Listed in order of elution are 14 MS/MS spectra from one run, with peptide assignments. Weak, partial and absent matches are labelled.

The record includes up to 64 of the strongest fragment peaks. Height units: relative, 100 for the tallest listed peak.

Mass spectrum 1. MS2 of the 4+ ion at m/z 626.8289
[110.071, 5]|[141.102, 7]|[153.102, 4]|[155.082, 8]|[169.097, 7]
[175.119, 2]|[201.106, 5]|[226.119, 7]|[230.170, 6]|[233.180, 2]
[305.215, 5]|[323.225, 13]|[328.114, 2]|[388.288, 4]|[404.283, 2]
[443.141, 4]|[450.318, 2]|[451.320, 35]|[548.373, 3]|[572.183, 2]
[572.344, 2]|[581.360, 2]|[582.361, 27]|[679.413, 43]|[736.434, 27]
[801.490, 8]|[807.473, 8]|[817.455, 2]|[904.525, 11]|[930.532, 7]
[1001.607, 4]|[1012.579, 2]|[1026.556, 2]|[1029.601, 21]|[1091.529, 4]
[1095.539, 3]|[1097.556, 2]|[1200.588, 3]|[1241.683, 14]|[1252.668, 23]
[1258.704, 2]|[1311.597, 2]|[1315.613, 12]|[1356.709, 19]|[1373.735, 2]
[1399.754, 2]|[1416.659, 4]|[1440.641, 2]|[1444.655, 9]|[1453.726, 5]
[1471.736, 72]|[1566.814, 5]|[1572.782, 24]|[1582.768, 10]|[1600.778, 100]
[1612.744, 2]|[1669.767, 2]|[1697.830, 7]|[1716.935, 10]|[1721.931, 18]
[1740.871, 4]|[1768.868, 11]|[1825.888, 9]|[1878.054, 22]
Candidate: K[TMTpro]RPDEVPDDDEPAGPMK[TMTpro]
Probability correct: 95%
Close rivals: none found
Calculated monoisotopic mass: 2503.2874 Da | Intensity explained: 73% | Precursor neutral mass: 2503.286 Da
Peak assignments:
y1: 451.320
y2: 582.361
y3: 679.413
y4: 736.434
y5: 807.473
y6: 904.525
b4: 801.490
b5: 930.532
b6: 1029.601
b8: 1241.683
b9: 1356.709
b10: 1471.736
b11: 1600.778
b12: 1697.830
b13: 1768.868
b14: 1825.888
b6-17: 1012.579
b10-18: 1453.726
b11-18: 1582.768
a6: 1001.607
a11: 1572.782
a13: 1740.871
internal PA-28: 141.102
internal GP: 155.082
internal PA: 169.097
internal PAG: 226.119
internal PDD: 328.114
internal PDDD: 443.141
internal PDDDE: 572.183
whole tag: 305.215

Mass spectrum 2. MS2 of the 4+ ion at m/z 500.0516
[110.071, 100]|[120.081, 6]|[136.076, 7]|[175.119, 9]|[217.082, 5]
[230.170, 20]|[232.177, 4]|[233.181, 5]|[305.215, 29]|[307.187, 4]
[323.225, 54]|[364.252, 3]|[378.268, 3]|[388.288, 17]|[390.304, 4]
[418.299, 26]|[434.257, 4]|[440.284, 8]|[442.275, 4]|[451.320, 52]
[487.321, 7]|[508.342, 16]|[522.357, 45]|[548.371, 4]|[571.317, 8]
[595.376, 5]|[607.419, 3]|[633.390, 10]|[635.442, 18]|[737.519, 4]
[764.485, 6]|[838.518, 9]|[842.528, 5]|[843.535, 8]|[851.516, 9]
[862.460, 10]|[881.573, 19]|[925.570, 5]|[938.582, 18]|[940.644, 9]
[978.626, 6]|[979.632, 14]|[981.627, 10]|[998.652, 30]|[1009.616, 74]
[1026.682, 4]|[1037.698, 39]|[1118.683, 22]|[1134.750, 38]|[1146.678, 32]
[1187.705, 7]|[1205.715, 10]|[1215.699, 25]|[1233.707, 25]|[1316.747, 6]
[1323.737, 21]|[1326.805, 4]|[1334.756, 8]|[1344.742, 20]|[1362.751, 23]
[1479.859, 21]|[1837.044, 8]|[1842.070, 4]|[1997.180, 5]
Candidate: [TMTpro]-LSQN[Deamidated]DPPK[TMTpro]GK[TMTpro]
Probability correct: 80%
Close rivals: [TMTpro]-LSQNDPPK[TMTpro]GK[TMTpro] selected as M+1 - 5%
Precursor neutral mass: 1996.177 Da
Peak assignments, assuming the first:
y1: 451.320
y2: 508.342
y3: 940.644
y4: 1037.698
y5: 1134.750
b1: 418.299
b3: 633.390
b2-18: 487.321
a1: 390.304
precursor: 1997.180
whole tag: 305.215

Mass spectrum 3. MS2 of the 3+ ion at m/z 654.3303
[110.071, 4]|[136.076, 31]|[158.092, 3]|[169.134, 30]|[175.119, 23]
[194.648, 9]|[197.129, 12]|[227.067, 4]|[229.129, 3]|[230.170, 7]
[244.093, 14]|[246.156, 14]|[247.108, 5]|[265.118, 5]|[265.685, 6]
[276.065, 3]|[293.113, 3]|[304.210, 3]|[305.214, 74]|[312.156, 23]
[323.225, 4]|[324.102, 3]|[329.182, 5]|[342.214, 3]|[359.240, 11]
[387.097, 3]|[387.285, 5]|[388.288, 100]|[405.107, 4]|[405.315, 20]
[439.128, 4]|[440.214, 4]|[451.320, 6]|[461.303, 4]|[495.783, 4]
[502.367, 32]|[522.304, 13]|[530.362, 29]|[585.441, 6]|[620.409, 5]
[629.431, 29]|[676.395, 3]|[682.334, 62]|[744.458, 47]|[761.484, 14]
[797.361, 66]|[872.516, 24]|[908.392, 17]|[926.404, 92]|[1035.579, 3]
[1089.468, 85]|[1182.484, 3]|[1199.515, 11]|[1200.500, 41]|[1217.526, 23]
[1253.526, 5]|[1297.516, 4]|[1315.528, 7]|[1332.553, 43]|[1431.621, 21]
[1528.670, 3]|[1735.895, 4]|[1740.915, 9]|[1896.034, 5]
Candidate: K[TMTpro]PVDQYEDC[Carbamidomethyl]YLAR
Probability correct: 90%
Close rivals: [TMTpro]-KPVDQYEDC[Carbamidomethyl]YLAR - 5%
Calculated monoisotopic mass: 1959.9685 Da | Intensity explained: 81% | Precursor neutral mass: 1959.969 Da
Peak assignments, assuming the first:
y1: 175.119
y2: 246.156
y3: 359.240
y4: 522.304
y5: 682.334
y6: 797.361
y7: 926.404
y8: 1089.468
y9: 1217.526
y10: 1332.553
y11: 1431.621
y12: 1528.670
b2: 530.362
b2^2: 265.685
b3: 629.431
b4: 744.458
b5: 872.516
b6: 1035.579
y1-17: 158.092
y2-17: 229.129
y3-17: 342.214
y7-18: 908.392
y9-18: 1199.515
y9-17: 1200.500
y10-17: 1315.528
a1: 405.315
a2: 502.367
internal PV-28: 169.134
internal PV: 197.129
internal DQ: 244.093
internal YE-28: 265.118
internal DC[Carbamidomethyl]: 276.065
internal YE: 293.113
internal PVD: 312.156
internal C[Carbamidomethyl]Y: 324.102
internal EDC[Carbamidomethyl]-18: 387.097
internal EDC[Carbamidomethyl]: 405.107
internal DC[Carbamidomethyl]Y: 439.128
internal PVDQ: 440.214
imm(Y): 136.076
whole tag: 305.214

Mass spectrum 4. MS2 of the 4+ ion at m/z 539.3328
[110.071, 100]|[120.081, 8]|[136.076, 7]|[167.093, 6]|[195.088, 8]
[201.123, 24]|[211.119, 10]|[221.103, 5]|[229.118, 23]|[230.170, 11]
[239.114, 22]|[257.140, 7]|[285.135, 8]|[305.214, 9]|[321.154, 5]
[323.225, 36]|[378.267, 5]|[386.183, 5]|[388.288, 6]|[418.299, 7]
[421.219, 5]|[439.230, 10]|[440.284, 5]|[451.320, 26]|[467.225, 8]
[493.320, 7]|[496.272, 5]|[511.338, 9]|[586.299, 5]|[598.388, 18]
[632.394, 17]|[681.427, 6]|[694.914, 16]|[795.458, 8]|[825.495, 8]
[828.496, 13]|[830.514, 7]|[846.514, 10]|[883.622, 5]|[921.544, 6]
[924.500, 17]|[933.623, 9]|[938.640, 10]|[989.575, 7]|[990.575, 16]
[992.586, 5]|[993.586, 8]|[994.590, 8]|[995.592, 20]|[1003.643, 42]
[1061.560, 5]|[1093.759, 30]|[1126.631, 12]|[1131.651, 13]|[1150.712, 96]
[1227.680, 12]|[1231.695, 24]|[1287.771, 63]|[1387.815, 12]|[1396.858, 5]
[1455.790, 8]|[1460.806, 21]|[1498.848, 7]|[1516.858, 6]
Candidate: [TMTpro]-IVDYEHPLK[TMTpro]K[TMTpro]
Probability correct: 95%
Close rivals: none found
Calculated monoisotopic mass: 2153.3030 Da | Intensity explained: 24% | Precursor neutral mass: 2153.302 Da
Peak assignments:
y1: 451.320
y2: 883.622
y4: 1093.759
b1: 418.299
b3: 632.394
b4: 795.458
b5: 924.500
b6: 1061.560
imm(H): 110.071
imm(Y): 136.076
whole tag: 305.214

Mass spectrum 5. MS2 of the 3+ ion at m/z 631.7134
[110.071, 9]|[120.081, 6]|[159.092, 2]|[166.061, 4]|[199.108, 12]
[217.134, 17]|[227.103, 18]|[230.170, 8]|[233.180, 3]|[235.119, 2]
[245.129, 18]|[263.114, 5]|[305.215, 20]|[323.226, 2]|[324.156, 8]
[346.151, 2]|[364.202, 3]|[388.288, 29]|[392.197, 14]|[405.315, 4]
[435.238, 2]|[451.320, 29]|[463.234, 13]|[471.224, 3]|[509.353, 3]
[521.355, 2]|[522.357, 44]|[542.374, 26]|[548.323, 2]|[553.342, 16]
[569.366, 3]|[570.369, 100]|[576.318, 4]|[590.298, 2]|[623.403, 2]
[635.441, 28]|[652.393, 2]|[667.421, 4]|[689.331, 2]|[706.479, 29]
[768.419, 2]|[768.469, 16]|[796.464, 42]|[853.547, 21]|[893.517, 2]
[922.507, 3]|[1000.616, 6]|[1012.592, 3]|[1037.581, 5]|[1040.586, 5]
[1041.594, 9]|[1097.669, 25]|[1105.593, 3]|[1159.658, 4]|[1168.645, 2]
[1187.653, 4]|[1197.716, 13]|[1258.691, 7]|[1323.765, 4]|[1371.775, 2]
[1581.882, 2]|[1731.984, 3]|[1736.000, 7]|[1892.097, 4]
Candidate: K[TMTpro]HPEPFFALAK[TMTpro]
Probability correct: 98%
Close rivals: none found
Calculated monoisotopic mass: 1892.1169 Da | Intensity explained: 81% | Precursor neutral mass: 1892.118 Da
Peak assignments:
y1: 451.320
y2: 522.357
y3: 635.441
y4: 706.479
y5: 853.547
y6: 1000.616
y7: 1097.669
y9: 1323.765
b2: 570.369
b3: 667.421
b4: 796.464
b5: 893.517
b6: 1040.586
b7: 1187.653
b8: 1258.691
b9: 1371.775
b2-17: 553.342
a1: 405.315
a2: 542.374
a4: 768.469
a6: 1012.592
a7: 1159.658
internal PE-28: 199.108
internal PF-28: 217.134
internal PE: 227.103
internal HP: 235.119
internal PF: 245.129
internal PEP: 324.156
internal PFF: 392.197
internal PFFA: 463.234
internal PEPF: 471.224
internal PFFAL: 576.318
internal PEPFFA: 689.331
imm(H): 110.071
imm(F): 120.081
whole tag: 305.215

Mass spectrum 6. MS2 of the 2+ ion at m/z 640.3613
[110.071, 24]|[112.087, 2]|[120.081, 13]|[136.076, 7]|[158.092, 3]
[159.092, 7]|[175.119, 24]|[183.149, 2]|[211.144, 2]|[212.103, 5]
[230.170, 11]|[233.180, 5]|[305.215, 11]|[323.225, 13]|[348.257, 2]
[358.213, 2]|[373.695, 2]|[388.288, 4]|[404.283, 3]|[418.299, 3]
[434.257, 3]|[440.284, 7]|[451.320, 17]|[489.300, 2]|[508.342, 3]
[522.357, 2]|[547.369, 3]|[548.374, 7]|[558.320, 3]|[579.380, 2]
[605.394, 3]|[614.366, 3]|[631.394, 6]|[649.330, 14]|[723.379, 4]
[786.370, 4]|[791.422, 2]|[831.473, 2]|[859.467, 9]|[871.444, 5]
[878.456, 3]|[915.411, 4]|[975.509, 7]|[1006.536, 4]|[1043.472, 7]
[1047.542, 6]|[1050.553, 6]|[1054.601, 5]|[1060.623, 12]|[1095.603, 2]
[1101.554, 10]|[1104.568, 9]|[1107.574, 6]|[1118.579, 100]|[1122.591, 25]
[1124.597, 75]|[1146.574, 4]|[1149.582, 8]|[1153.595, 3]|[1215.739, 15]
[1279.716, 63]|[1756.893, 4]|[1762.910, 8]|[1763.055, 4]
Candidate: [TMTpro]-PSC[Carbamidomethyl]PLFVR
Probability correct: 90%
Close rivals: none found
Calculated monoisotopic mass: 1278.7079 Da | Intensity explained: 25% | Precursor neutral mass: 1278.708 Da
Peak assignments:
y1: 175.119
y5: 631.394
y6: 791.422
y7: 878.456
b2: 489.300
b3: 649.330
b5: 859.467
b6: 1006.536
y1-17: 158.092
y5-17: 614.366
a5: 831.473
precursor: 1279.716
imm(R-17): 112.087
imm(F): 120.081
whole tag: 305.215

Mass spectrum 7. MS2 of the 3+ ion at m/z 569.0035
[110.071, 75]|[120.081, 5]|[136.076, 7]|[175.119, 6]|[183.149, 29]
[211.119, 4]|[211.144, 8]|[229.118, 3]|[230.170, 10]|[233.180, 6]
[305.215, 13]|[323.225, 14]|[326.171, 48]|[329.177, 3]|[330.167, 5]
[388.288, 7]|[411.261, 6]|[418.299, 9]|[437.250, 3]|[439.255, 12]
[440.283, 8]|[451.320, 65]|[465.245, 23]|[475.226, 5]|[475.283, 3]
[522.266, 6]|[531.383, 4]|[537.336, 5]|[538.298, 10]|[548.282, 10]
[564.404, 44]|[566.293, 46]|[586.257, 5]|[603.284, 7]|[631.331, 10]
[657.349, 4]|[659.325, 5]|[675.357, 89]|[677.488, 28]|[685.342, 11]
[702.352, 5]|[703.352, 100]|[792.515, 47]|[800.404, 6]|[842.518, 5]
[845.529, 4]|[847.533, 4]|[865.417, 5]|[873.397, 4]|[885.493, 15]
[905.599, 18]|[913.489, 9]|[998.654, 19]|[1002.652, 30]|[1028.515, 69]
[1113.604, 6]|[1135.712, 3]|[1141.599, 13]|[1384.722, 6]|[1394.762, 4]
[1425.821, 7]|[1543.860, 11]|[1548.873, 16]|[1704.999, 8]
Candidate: [TMTpro]-C[Carbamidomethyl]THPLDLLK[TMTpro]
Probability correct: 99%
Close rivals: none found
Calculated monoisotopic mass: 1703.9890 Da | Intensity explained: 78% | Precursor neutral mass: 1703.989 Da
Peak assignments:
y1: 451.320
y2: 564.404
y3: 677.488
y4: 792.515
y5: 905.599
y6: 1002.652
b1: 465.245
b2: 566.293
b3: 703.352
b4: 800.404
b5: 913.489
b6: 1028.515
b7: 1141.599
b2-18: 548.282
b3-18: 685.342
a1: 437.250
a2: 538.298
a3: 675.357
a5: 885.493
a7: 1113.604
precursor: 1704.999
internal PL-28: 183.149
internal PL: 211.144
internal LD: 229.118
internal PLD: 326.171
internal PLDL: 439.255
imm(H): 110.071
whole tag: 305.215

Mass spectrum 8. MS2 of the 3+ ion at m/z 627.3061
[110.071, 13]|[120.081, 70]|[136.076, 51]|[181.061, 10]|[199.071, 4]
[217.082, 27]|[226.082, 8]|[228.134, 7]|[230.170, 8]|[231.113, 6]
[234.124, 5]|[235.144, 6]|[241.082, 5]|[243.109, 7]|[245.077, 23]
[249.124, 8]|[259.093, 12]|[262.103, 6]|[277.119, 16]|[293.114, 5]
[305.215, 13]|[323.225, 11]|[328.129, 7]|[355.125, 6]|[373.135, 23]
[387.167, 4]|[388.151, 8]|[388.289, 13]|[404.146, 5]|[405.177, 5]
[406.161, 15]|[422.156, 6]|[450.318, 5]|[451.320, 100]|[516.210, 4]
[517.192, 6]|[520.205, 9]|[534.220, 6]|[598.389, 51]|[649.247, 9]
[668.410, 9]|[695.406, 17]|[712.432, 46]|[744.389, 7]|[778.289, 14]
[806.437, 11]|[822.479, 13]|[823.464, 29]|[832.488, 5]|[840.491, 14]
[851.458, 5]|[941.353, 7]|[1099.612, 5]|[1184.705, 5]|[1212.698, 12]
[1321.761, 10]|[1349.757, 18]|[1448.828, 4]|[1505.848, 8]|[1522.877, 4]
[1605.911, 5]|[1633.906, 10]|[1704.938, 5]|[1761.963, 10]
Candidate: DEQFEEYVQNFK[TMTpro]
Probability correct: 99%
Close rivals: none found
Calculated monoisotopic mass: 1878.8960 Da | Intensity explained: 72% | Precursor neutral mass: 1878.896 Da
Peak assignments:
y1: 451.320
y2: 598.389
y3: 712.432
y4: 840.491
b2: 245.077
b3: 373.135
b4: 520.205
b5: 649.247
b6: 778.289
b7: 941.353
y3-17: 695.406
y4-18: 822.479
y4-17: 823.464
b3-18: 355.125
a2: 217.082
internal VQ: 228.134
internal EE-18: 241.082
internal QN: 243.109
internal FE-28: 249.124
internal EE: 259.093
internal FE: 277.119
internal EY: 293.114
internal EQF-18: 387.167
internal FEE-18: 388.151
internal EEY-18: 404.146
internal EQF: 405.177
internal FEE: 406.161
internal EEY: 422.156
internal EQFE: 534.220
imm(F): 120.081
imm(Y): 136.076
whole tag: 305.215

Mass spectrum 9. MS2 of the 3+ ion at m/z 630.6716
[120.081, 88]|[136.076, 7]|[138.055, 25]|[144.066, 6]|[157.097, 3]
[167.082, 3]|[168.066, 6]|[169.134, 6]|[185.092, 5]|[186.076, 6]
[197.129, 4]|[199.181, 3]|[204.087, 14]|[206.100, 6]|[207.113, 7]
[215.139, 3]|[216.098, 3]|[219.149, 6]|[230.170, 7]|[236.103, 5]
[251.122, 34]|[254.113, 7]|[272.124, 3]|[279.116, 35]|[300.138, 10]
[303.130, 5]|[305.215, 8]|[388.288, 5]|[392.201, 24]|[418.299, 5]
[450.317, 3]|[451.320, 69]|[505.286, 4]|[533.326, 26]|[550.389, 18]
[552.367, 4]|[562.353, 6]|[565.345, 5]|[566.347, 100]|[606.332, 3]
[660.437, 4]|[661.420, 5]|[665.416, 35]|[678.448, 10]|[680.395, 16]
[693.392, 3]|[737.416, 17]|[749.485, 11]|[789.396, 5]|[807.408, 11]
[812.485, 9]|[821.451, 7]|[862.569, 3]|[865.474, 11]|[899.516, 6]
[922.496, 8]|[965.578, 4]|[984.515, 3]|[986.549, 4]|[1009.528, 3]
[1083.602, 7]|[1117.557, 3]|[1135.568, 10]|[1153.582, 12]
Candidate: MFLITNSPSSFVDK[TMTpro]
Probability correct: 99%
Close rivals: none found
Calculated monoisotopic mass: 1888.9929 Da | Intensity explained: 60% | Precursor neutral mass: 1888.993 Da
Peak assignments:
y1: 451.320
y2: 566.347
y3: 665.416
y4: 812.485
y5: 899.516
y6: 986.549
y7: 1083.602
b2: 279.116
b3: 392.201
b4: 505.286
b5: 606.332
b7: 807.408
b7-18: 789.396
a2: 251.122
internal SP-28: 157.097
internal SP-18: 167.082
internal SP: 185.092
internal IT-18: 197.129
internal IT: 215.139
internal TN: 216.098
internal SPS-18: 254.113
internal SPS: 272.124
internal TNS: 303.130
imm(F): 120.081
whole tag: 305.215

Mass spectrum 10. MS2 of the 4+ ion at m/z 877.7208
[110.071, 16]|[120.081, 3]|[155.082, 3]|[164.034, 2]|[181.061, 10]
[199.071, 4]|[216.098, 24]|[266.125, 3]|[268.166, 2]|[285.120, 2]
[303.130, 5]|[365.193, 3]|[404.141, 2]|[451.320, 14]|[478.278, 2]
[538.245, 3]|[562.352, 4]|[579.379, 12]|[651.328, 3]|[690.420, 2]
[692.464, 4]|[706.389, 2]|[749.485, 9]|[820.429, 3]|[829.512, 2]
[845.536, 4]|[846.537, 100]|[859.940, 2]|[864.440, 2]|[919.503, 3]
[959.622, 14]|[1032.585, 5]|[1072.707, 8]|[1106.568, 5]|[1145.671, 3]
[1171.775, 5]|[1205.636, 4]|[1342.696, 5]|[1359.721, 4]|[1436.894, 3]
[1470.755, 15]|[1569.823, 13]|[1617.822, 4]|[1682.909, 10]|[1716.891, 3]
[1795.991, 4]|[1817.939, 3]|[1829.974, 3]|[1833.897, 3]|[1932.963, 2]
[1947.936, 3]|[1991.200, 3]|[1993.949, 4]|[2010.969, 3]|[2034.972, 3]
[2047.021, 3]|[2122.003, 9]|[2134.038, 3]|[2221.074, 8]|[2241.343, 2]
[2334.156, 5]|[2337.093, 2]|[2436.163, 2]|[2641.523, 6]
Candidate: SQSSNDTFPTAMHIAAALEVHQVLLPGLQK[TMTpro]
Probability correct: 90%
Close rivals: none found
Calculated monoisotopic mass: 3506.8516 Da | Intensity explained: 63% | Precursor neutral mass: 3506.854 Da
Peak assignments:
y1: 451.320
y2: 579.379
y3: 692.464
y4: 749.485
y5: 846.537
y6: 959.622
y7: 1072.707
y8: 1171.775
y10: 1436.894
y16: 1991.200
y18: 2241.343
y22: 2641.523
b2: 216.098
b3: 303.130
b22: 2337.093
b23: 2436.163
y2-17: 562.352
y5-17: 829.512
b2-17: 199.071
b3-18: 285.120
internal PG: 155.082
internal HQ: 266.125
internal LPG: 268.166
internal VHQ: 365.193
internal SSND: 404.141
internal HQVL: 478.278
internal PTAMH: 538.245
internal PTAMHI: 651.328
imm(H): 110.071
imm(F): 120.081

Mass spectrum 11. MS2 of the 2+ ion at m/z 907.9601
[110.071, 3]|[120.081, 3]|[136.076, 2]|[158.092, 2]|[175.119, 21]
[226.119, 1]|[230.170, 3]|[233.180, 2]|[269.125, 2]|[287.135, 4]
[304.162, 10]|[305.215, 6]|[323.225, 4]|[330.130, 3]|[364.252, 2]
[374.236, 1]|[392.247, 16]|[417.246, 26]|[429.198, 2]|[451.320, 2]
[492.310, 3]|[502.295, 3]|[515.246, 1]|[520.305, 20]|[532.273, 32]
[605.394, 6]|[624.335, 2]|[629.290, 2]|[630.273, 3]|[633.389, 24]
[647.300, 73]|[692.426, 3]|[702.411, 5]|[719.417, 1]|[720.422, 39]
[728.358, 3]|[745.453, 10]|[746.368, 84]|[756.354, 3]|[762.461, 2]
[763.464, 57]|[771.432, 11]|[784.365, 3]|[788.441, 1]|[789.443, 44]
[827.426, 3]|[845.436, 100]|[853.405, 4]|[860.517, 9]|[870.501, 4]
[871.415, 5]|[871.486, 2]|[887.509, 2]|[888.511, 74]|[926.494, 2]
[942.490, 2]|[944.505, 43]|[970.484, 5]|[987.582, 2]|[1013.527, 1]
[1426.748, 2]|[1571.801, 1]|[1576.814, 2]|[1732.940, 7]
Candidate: [TMTpro]-SQLSC[Trioxidation]VVVDDIER
Probability correct: 90%
Close rivals: none found
Calculated monoisotopic mass: 1813.9052 Da | Intensity explained: 68% | Precursor neutral mass: 1813.906 Da
Peak assignments:
y1: 175.119
y2: 304.162
y3: 417.246
y4: 532.273
y5: 647.300
y6: 746.368
y7: 845.436
y8: 944.505
b1: 392.247
b2: 520.305
b3: 633.389
b4: 720.422
b5: 871.415
b6: 970.484
y1-17: 158.092
y2-17: 287.135
y4-17: 515.246
y5-18: 629.290
y5-17: 630.273
y6-18: 728.358
y7-18: 827.426
y8-18: 926.494
b2-18: 502.295
b4-18: 702.411
b5-18: 853.405
a1: 364.252
a2: 492.310
a3: 605.394
a4: 692.426
a6: 942.490
internal VDD: 330.130
internal VVDD: 429.198
whole tag: 305.215

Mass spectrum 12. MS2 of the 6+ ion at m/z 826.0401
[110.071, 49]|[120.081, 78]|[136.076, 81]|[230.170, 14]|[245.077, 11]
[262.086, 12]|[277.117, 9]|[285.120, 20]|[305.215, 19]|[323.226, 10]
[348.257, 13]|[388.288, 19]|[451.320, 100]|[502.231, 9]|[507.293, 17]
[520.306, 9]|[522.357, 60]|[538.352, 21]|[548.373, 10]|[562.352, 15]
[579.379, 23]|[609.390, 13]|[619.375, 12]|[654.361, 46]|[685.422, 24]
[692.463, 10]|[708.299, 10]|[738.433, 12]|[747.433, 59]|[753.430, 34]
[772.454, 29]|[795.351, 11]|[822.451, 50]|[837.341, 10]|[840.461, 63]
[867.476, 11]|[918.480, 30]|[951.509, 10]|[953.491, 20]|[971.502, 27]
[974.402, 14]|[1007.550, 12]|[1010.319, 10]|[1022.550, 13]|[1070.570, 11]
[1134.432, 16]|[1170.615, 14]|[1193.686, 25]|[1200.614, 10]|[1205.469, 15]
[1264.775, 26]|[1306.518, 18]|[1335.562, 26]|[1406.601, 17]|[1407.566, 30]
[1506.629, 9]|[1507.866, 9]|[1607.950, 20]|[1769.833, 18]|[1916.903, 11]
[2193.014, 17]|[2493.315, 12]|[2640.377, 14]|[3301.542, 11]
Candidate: TC[Carbamidomethyl]NC[Carbamidomethyl]ETEDYGEK[TMTpro]FDENDVITC[Carbamidomethyl]FANFETDEVELSYAK[TMTpro]
Probability correct: 60%
Close rivals: none found
Precursor neutral mass: 4950.197 Da
Peak assignments:
y1: 451.320
y2: 522.357
y3: 685.422
y4: 772.454
b2: 262.086
b8: 1010.319
internal GEK[TMTpro]: 619.375
imm(F): 120.081
imm(Y): 136.076
whole tag: 305.215

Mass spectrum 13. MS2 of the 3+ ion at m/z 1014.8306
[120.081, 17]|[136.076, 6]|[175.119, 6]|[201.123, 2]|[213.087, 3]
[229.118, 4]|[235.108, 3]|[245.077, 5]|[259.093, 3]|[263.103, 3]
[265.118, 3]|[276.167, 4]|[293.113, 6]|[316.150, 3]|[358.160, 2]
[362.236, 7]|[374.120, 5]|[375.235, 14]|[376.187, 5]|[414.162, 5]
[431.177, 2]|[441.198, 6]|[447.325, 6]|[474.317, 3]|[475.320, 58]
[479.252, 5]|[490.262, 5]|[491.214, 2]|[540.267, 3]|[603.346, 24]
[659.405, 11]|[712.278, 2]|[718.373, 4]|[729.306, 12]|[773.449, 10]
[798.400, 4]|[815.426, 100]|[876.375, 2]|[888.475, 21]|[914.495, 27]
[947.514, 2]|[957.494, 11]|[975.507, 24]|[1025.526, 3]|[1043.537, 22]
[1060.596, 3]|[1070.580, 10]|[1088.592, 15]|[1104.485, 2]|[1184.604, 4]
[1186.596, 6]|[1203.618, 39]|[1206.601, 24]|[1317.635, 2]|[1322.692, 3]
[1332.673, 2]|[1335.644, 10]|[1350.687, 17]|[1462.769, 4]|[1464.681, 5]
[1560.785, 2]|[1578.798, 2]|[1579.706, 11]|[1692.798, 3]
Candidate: [TMTpro]-GLPSNN[Deamidated]SLDFLDEEYEVPDLDVTR
Probability correct: 98%
Close rivals: none found
Calculated monoisotopic mass: 3041.4678 Da | Intensity explained: 95% | Precursor neutral mass: 3041.470 Da
Peak assignments:
y1: 175.119
y2: 276.167
y3: 375.235
y4: 490.262
y5: 603.346
y6: 718.373
y7: 815.426
y8: 914.495
y9: 1043.537
y10: 1206.601
y11: 1335.644
y12: 1464.681
y13: 1579.706
y14: 1692.798
b1: 362.236
b2: 475.320
b4: 659.405
b5: 773.449
b6: 888.475
b7: 975.507
b8: 1088.592
b9: 1203.618
b10: 1350.687
b12: 1578.798
y7-17: 798.400
y9-18: 1025.526
y11-18: 1317.635
b7-18: 957.494
b8-18: 1070.580
b9-17: 1186.596
b10-18: 1332.673
b12-18: 1560.785
a2: 447.325
a7: 947.514
a8: 1060.596
a10: 1322.692
internal SL: 201.123
internal PD: 213.087
internal LD: 229.118
internal DF-28: 235.108
internal DE: 245.077
internal EE: 259.093
internal DF: 263.103
internal EY-28: 265.118
internal EY: 293.113
internal N[Deamidated]SL: 316.150
internal LDE: 358.160
internal DEE: 374.120
internal LDF: 376.187
internal PSNN[Deamidated]: 414.162
internal N[Deamidated]SLD: 431.177
internal EVPD: 441.198
internal DFLD: 491.214
internal PDLDV: 540.267
imm(F): 120.081
imm(Y): 136.076

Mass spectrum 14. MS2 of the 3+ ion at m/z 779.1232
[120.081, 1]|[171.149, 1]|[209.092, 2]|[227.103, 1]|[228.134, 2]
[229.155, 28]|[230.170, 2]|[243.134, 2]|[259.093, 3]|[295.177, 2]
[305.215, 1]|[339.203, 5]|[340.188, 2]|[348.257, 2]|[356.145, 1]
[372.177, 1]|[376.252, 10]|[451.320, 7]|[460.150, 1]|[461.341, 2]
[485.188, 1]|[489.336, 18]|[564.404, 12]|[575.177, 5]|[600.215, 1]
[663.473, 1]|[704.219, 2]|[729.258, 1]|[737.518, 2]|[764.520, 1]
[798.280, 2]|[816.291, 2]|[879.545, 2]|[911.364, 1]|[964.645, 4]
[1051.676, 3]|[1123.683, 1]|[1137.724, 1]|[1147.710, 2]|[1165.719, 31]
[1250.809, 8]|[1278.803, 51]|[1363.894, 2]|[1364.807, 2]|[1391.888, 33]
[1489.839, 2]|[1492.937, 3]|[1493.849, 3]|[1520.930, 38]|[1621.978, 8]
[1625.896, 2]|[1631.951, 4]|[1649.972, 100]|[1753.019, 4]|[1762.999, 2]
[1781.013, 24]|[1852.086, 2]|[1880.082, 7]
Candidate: [TMTpro]-K[TMTpro]GGISNILEEMVVQPL
Probability correct: 99%
Close rivals: none found
Calculated monoisotopic mass: 2334.3478 Da | Intensity explained: 80% | Precursor neutral mass: 2334.348 Da
Peak assignments:
y2: 229.155
b1: 737.518
b4: 964.645
b5: 1051.676
b6: 1165.719
b7: 1278.803
b8: 1391.888
b9: 1520.930
b10: 1649.972
b11: 1781.013
b12: 1880.082
y3-18: 339.203
y3-17: 340.188
b6-18: 1147.710
b10-18: 1631.951
b11-18: 1762.999
a6: 1137.724
a7: 1250.809
a8: 1363.894
a9: 1492.937
a10: 1621.978
a11: 1753.019
a12: 1852.086
internal NI: 228.134
internal LE: 243.134
internal EE: 259.093
internal LEE: 372.177
whole tag: 305.215

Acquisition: Species: Rattus norvegicus. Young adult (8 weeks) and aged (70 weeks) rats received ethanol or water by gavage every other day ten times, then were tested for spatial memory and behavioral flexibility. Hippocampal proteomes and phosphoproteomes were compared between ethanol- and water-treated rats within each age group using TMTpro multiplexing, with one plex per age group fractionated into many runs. Sample conditions: material: hippocampus; time: young adult (8 weeks old at start); tmt mix: ethanol gavage and water gavage rats; fraction: 11. For digestion, trypsin was used. Note that the instrument was Q Exactive HF.